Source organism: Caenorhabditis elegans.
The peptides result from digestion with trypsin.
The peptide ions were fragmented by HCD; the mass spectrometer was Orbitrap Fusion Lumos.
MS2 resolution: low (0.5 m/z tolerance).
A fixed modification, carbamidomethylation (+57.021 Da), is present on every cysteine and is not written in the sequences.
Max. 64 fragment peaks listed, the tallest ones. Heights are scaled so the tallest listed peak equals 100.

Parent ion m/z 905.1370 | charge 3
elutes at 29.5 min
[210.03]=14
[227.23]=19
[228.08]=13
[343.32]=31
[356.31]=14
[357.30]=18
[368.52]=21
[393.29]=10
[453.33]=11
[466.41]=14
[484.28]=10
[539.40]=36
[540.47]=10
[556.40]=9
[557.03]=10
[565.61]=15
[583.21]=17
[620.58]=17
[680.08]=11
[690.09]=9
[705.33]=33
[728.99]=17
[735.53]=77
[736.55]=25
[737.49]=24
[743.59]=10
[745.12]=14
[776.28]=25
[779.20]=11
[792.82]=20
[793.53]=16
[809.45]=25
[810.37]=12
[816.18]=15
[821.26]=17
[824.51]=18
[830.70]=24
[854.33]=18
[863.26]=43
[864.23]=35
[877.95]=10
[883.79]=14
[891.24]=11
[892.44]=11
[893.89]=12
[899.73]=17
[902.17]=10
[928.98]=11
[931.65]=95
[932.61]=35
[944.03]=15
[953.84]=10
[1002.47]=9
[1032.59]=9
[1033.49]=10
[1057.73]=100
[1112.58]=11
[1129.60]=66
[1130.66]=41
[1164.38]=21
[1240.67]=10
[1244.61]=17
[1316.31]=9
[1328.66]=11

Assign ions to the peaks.
343.32 (y3), 539.40 (y5), 735.53 (y7), 368.52 (y7++), 931.65 (y9), 466.41 (y9++), 1032.59 (y10), 1129.60 (y11), 565.61 (y11++), 357.30 (b3), 809.45 (b7), 728.99 (b12++), 792.82 (b13++), 583.21 (b5 or b10++), 540.47 (y5 13C), 736.55 (y7 13C), 810.37 (b7 13C), 932.61 (y9 13C)

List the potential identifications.
VKEPEPEPEEYEQPTPVPVPVPVK
Match probability: 0.99

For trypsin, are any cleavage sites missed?
1: after K2.

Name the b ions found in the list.
b3, b7, b12 and b13.